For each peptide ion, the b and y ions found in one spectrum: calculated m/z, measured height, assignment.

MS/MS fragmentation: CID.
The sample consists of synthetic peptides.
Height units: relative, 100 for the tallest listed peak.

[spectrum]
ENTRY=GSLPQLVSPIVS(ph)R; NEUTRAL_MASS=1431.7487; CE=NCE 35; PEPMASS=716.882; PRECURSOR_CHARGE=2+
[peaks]
258.145|1 b3
342.117|5 y2
355.198|2 b4
369.681|1 y6^2
441.186|2 y3
483.256|3 b5
539.786|74 y9^2
554.270|6 y4
588.313|100 y10^2
596.340|19 b6
644.855|12 y11^2
651.323|25 y5
688.371|21 y12^2
695.409|61 b7
738.355|83 y6
782.441|11 b8
837.423|22 y7
950.507|10 y8
992.578|3 b10
1078.566|2 y9
1091.646|4 b11
1175.618|5 y10

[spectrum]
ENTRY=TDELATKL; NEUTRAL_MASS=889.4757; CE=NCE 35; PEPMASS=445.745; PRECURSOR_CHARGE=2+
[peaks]
132.102|15 y1
217.082|62 b2
260.197|25 y2
337.708|3 y6^2
346.124|42 b3
361.245|36 y3
380.198|76 b7^2
395.221|3 y7^2
432.282|95 y4
459.209|31 b4
530.246|29 b5
545.366|55 y5
631.293|45 b6
674.408|100 y6
759.388|81 b7
789.435|7 y7

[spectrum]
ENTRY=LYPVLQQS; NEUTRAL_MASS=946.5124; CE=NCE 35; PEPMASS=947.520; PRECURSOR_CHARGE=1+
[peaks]
362.167|2 y3
473.276|2 b4
475.251|5 y4
586.360|8 b5
671.372|100 y6
714.419|26 b6
842.477|30 b7

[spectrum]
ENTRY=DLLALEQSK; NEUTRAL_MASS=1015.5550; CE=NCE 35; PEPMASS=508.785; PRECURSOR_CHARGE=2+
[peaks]
229.118|45 b2
234.145|5 y2
342.202|46 b3
362.203|9 y3
394.729|28 y7^2
413.239|42 b4
451.271|2 y8^2
491.246|52 y4
526.324|25 b5
604.330|62 y5
655.366|9 b6
675.367|100 y6
783.425|6 b7
788.451|63 y7
870.457|6 b8